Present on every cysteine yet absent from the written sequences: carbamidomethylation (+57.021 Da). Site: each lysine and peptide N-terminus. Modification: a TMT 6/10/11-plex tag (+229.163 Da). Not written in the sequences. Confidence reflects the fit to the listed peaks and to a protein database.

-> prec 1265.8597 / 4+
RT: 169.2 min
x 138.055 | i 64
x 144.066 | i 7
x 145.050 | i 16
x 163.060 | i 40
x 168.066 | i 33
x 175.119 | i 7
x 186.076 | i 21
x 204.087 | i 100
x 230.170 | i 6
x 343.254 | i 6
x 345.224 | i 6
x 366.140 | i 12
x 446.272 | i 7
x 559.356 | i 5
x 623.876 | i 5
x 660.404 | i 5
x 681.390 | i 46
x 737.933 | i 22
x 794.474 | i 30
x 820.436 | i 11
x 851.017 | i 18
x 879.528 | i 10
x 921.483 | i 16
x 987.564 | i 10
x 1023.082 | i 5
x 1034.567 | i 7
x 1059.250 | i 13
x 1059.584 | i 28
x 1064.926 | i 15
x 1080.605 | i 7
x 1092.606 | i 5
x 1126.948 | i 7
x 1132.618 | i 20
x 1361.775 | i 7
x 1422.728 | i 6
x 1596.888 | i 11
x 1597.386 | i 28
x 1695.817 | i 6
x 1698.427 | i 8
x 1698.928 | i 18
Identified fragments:
175.119: y1+ +R
345.224: y3+ +GL
446.272: y4+ +T
559.356: y5+ +L
660.404: y6+ +T
820.436: y7+ +C
921.483: y8+ +T
1034.567: y9+ +L
343.254: b1+ +L
623.876: b9++
1361.775: b10+ +D
681.390: b10++
737.933: b11++ +L
794.474: b12++ +L
851.017: b13++ +L
879.528: b14++ +G
987.564: b16++ +SE
1023.082: b17++ +A
138.055: HexNAc fragment oxonium
144.066: HexNAc fragment oxonium
168.066: HexNAc-2H2O oxonium
186.076: HexNAc-H2O oxonium
204.087: HexNAc oxonium
366.140: HexHexNAc oxonium
1064.926: Y0+++
1132.618: Y1+++
1596.888: Y0++
1698.427: Y1++
230.170: cleaved tag
1597.386: Y0++ M+1
1698.928: Y1++ M+1
Putative IDs:
1) LSLHRPALEDLLLGSEAN[+1866.6875]LTCTLTGLR as its M+1 isotope [high]
Formula: C208[13C]4H357N44[15N]O93S
Monoisotopic mass: 5058.4415 Da
Matched intensity: 81%
Neutral mass: 5059.410 Da (M+1 peak)
Residues the ladder does not order: S2-E9, S15-E16, G25-L26

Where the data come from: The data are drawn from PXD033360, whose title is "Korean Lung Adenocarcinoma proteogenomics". Derived from Homo sapiens. Enzyme used for proteolysis: trypsin. Instrument: Q Exactive; fragmentation: HCD.